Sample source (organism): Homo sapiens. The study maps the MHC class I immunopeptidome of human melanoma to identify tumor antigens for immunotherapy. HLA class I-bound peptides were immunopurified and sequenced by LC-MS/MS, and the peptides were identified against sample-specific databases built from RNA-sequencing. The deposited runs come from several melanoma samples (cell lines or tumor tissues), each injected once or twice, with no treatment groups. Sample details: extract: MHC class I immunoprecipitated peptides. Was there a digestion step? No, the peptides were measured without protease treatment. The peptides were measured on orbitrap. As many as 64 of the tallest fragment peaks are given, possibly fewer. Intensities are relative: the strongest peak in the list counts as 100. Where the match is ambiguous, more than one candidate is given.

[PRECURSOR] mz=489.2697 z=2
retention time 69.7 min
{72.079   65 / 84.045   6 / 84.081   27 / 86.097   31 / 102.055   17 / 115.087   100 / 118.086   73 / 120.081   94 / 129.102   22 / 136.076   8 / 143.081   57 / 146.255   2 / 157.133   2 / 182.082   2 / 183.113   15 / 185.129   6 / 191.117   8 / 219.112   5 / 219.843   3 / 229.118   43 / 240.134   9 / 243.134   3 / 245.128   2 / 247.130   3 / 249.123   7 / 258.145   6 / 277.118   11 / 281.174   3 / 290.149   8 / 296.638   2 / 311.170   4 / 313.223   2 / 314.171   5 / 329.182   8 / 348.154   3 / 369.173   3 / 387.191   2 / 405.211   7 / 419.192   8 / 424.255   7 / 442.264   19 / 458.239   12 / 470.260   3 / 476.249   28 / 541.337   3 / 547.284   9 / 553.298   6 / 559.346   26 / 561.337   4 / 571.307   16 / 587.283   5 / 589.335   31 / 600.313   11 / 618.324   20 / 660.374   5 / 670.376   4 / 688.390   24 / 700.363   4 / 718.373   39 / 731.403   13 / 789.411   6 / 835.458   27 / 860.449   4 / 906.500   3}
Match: AAFEKALEV
Conf.: 99%
Competing matches: -
Modified residues: none
Elemental formula: C45H72N10O14
Error: +1.9 ppm
Bond coverage: 8 of 8
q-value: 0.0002
Protein: Interferon-induced protein with tetratricopeptide repeats 5 (IFIT5, Q13325)
Protein's organism: Homo sapiens
Neutral mass: 976.525 Da
Fragment assignments:
72.079 imm V
84.045 imm E-H2O
84.081 imm K-NH3
86.097 imm L/I
102.055 imm E
115.087 a2
118.086 y1
120.081 imm F
143.081 b2
157.133 internal AL-CO
185.129 internal AL
191.117 internal AF-CO
219.112 internal AF
229.118 y2-H2O
240.134 internal EK-H2O
243.134 internal LE
247.130 y2
249.123 internal FE-CO
258.145 internal EK
277.118 internal FE
290.149 b3
311.170 internal EKA-H2O
313.223 internal KAL
314.171 internal ALE
329.182 internal EKA
348.154 internal AFE
405.211 internal FEK
419.192 b4
442.264 internal EKAL
476.249 internal AFEK
541.337 y5-H2O
547.284 b5
559.346 y5
600.313 b6-H2O
618.324 b6
670.376 y6-H2O
688.390 y6
731.403 b7
835.458 y7
860.449 b8
906.500 y8